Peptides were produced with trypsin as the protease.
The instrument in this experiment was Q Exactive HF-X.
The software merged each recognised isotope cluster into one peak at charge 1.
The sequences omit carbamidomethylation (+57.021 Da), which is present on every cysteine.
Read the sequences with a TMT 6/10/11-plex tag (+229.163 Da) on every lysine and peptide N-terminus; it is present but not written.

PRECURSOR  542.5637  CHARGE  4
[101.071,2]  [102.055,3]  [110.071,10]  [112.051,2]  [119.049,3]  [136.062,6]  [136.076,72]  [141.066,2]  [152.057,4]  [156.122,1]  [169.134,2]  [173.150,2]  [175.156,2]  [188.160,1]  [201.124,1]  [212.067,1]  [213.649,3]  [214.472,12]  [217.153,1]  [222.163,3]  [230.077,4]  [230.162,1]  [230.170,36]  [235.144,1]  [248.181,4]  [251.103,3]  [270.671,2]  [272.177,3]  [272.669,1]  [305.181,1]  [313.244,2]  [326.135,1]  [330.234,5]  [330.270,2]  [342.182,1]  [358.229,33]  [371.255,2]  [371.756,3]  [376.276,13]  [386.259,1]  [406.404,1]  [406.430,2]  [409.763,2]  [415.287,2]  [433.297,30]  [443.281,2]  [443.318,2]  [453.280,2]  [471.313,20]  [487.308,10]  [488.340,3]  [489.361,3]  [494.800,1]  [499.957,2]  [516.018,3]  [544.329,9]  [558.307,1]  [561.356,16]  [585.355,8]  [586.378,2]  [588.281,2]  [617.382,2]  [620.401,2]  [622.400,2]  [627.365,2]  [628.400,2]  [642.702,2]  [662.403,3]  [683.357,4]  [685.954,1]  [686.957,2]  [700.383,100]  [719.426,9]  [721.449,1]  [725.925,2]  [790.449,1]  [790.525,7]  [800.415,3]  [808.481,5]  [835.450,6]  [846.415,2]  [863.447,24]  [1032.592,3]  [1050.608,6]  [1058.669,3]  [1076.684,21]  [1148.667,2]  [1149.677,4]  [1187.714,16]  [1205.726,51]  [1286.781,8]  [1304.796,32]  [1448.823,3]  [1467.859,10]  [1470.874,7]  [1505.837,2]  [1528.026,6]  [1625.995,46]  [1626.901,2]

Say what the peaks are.
101.071 [imm. Q], 102.055 [imm. E], 136.076 [imm. Y], 217.153 [y2++], 230.077 [internal ND], 230.170 [whole tag], 272.669 [y3-NH3++], 330.234 [a1], 358.229 [b1], 376.276 [y1], 415.287 [y2-H2O], 433.297 [y2], 443.318 [a2], 471.313 [b2], 487.308 [internal EK], 544.329 [y3-NH3], 561.356 [y3], 585.355 [b3], 586.378 [internal VEK], 662.403 [y4], 683.357 [b4-NH3], 700.383 [b4], 719.426 [y5], 725.925 [y9-NH3++], 835.450 [a5], 846.415 [b5-NH3], 863.447 [b5], 1058.669 [y6-H2O], 1076.684 [y6], 1187.714 [y7-H2O], 1205.726 [y7], 1286.781 [y8-H2O], 1304.796 [y8], 1448.823 [b8], 1467.859 [y9], 1505.837 [b9]

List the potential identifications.
1. QINDYVEKGTQGK [99%]

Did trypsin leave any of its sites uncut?
No cut occurred after K8, so the count is 1.

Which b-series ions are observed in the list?
b1, b2, b3, b4, b5, b8 and b9.